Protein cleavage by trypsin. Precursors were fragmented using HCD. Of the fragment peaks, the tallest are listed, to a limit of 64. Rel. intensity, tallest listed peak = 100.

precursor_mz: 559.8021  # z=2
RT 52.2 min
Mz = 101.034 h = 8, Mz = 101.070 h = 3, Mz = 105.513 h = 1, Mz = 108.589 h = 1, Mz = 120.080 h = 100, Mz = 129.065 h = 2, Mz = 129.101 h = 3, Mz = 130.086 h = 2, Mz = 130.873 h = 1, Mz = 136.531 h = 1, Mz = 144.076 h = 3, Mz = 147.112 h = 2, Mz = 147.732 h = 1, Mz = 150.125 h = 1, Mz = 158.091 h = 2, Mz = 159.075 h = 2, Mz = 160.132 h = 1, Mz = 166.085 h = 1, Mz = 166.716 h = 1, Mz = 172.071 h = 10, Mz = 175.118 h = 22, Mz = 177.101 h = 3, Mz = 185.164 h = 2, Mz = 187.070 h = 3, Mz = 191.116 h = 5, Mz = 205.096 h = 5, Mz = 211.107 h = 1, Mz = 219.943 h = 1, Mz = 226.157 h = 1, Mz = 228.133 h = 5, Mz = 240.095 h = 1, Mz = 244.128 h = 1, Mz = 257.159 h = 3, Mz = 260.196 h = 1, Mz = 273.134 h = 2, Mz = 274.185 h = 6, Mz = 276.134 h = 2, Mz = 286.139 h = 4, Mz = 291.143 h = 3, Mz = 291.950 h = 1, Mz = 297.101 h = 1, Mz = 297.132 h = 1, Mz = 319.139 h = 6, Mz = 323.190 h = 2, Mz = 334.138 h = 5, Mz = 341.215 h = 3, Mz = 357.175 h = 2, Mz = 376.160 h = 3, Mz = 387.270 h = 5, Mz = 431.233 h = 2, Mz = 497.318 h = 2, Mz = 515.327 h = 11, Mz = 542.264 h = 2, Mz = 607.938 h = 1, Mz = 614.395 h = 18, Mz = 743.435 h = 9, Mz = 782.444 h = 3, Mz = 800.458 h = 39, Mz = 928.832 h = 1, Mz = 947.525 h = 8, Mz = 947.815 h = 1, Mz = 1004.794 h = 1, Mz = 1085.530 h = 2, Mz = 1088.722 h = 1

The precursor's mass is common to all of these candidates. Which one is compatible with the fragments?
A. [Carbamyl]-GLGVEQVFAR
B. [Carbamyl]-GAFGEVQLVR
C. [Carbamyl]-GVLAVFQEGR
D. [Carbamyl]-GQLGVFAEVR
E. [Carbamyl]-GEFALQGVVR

Result: B, [Carbamyl]-GAFGEVQLVR. Matched fragment ions of the b and y series: 2 for A, 12 for B, 2 for C, 3 for D and 3 for E.

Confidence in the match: 0.99
Ions assigned: 101.03 b1 | 101.07 imm Q | 120.08 imm F | 144.08 a2 | 158.09 y1-NH3 | 159.08 GE-CO internal | 172.07 b2 | 175.12 y1 | 177.10 FG-CO internal | 187.07 GE internal | 205.10 FG internal | 228.13 VQ internal | 257.16 y2-NH3 | 274.19 y2 | 276.13 AFG internal | 286.14 GEV internal | 291.14 a3 | 319.14 b3 | 334.14 FGE internal | 341.22 VQL internal | 357.18 EVQ internal | 376.16 b4 | 387.27 y3 | 497.32 y4-H2O | 515.33 y4 | 614.40 y5 | 743.44 y6 | 782.44 y7-H2O | 800.46 y7 | 947.53 y8